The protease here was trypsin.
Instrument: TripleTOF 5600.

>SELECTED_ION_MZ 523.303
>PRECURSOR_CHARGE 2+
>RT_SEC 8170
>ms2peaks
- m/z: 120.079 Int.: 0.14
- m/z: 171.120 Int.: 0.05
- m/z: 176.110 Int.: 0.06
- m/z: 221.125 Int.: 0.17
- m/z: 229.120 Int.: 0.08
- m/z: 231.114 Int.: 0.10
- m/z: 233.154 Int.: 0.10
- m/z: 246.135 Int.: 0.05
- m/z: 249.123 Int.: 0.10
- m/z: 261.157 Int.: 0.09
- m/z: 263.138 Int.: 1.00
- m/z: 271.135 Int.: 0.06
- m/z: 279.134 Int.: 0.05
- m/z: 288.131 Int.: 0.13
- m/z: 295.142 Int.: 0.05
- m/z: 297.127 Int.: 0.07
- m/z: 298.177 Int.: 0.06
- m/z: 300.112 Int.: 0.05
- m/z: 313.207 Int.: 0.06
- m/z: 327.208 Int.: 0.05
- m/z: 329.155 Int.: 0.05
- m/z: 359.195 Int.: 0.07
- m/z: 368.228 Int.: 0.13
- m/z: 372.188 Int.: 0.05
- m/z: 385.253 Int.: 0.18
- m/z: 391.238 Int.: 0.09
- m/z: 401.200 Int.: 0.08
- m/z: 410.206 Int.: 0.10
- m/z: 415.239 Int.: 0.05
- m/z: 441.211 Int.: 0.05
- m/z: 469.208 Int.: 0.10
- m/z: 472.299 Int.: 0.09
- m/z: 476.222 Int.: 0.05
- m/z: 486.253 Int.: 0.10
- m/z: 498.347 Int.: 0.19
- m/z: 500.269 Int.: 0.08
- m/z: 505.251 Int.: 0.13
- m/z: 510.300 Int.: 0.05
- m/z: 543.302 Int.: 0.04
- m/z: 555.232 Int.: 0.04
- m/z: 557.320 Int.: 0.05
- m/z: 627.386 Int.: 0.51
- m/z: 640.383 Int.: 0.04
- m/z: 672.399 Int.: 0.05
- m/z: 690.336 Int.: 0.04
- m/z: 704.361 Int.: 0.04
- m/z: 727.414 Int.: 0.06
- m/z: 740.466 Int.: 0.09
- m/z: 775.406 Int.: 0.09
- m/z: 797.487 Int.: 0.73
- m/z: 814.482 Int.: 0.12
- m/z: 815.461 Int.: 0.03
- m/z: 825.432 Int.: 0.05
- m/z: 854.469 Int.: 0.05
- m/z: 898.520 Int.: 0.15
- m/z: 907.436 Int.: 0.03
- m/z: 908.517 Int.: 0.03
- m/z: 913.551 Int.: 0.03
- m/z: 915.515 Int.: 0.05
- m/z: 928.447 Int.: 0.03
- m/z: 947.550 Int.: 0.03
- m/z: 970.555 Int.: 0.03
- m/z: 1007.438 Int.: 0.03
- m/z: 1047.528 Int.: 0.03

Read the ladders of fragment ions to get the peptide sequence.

Given a precursor m/z of 523.303 and a charge of 2+, the neutral mass equals 1044.591 Da.

y ladder (C-terminus first), start = water + proton (19.018):
y ion 385.253: +366.235 = a stretch of undetermined residues
y ion 498.347: +113.094 = L/I
y ion 627.386: +129.039 = E
y ion 740.466: +113.080 = L/I
y ion 797.487: +57.021 = G
y ion 898.520: +101.033 = T
Delta mass, final y ion to intact peptide (MH+): 147.08 = F

Putting the steps together: FTGLEL<366.235>. This is not a full sequence. Each L may be isoleucine.

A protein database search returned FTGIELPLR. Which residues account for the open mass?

366.235 = PLR (calculated 366.238)
The peptide's calculated mass is 1044.597 Da.

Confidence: 99%
Peak assignments: F immonium = 120.079, a2 = 221.125, b2-H2O = 231.114, b2 = 249.123, b3-H2O = 288.131, y3-NH3 = 368.228, y3 = 385.253, internal TGIE = 401.200, y4 = 498.347, y5 = 627.386, y6 = 740.466, y7 = 797.487, y8 = 898.520